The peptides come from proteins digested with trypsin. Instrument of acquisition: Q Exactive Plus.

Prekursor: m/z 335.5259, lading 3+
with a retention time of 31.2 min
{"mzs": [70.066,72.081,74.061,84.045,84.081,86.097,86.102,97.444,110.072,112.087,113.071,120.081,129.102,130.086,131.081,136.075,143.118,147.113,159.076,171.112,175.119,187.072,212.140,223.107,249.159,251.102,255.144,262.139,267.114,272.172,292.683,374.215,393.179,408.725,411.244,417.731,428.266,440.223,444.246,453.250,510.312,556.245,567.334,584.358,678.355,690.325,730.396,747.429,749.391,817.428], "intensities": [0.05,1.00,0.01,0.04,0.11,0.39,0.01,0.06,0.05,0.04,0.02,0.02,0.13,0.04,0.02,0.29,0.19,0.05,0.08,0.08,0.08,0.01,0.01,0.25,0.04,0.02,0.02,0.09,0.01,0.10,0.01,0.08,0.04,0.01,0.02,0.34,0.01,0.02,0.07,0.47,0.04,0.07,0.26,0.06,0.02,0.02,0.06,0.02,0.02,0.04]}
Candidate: VASYGVRPR
P(correct): 0.99
Next best: none
Precursor error: -0.4 ppm | Share of listed intensity explained: 75% | Bond coverage: 7 of 8 | Precursor neutral mass: 1003.556 Da | Order not shown by the fragments: G5-V6
Matched peaks:
| m/z | ion |
|---|---|
| 70.066 | imm(P) |
| 72.081 | imm(V) |
| 112.087 | imm(R-NH3) |
| 131.081 | int(AS-CO) |
| 136.075 | imm(Y) |
| 143.118 | a2+ |
| 159.076 | int(AS) |
| 171.112 | b2+ |
| 175.119 | y1+ |
| 223.107 | int(SY-CO) |
| 251.102 | int(SY) |
| 255.144 | y2-NH3+ |
| 272.172 | y2+ |
| 292.683 | y5++ |
| 374.215 | y6++ |
| 408.725 | y7-H2O++ |
| 411.244 | y3-NH3+ |
| 417.731 | y7++ |
| 428.266 | y3+ |
| 444.246 | y8-H2O++ |
| 453.250 | y8++ |
| 510.312 | y4-NH3+ |
| 567.334 | y5-NH3+ |
| 584.358 | y5+ |
| 730.396 | y6-NH3+ |
| 747.429 | y6+ |
| 817.428 | y7-NH3+ |